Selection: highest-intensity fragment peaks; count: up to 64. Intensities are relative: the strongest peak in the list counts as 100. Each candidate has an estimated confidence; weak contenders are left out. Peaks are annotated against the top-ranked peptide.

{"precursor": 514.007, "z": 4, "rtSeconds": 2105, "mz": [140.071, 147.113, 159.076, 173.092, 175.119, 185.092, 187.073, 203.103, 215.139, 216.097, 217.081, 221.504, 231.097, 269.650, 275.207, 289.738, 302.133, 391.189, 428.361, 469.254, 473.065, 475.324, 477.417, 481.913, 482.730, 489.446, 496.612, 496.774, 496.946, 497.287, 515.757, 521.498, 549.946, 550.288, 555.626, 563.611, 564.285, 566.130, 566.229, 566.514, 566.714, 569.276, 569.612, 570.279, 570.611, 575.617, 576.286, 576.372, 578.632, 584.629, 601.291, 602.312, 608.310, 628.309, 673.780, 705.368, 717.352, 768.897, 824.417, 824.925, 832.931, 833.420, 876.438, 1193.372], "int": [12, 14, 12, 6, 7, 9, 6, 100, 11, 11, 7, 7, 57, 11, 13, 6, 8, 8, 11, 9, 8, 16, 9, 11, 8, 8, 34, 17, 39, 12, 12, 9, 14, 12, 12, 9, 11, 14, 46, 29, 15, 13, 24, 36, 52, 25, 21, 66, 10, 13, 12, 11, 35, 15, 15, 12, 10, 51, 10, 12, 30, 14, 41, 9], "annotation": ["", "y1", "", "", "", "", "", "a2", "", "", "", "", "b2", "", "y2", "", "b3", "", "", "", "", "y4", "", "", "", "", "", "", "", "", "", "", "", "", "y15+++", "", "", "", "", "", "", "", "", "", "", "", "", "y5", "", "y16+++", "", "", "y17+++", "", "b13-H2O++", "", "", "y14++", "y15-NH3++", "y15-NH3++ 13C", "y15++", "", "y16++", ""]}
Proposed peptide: TEASQEERSDSSGLTSLKK
Reliability: 0.90
Other candidates: none in contention
Modified residues: none
Species: Homo sapiens
Neutral mass: 2051.999 Da

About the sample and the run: The material is from Homo sapiens. The sample: strain: NB4; material: cells; medium: RPMI-1640; method: label-free nanoLC-MS/MS, Q Exactive, Top10 HCD. Proteins were digested with trypsin. Fragmentation was done with HCD.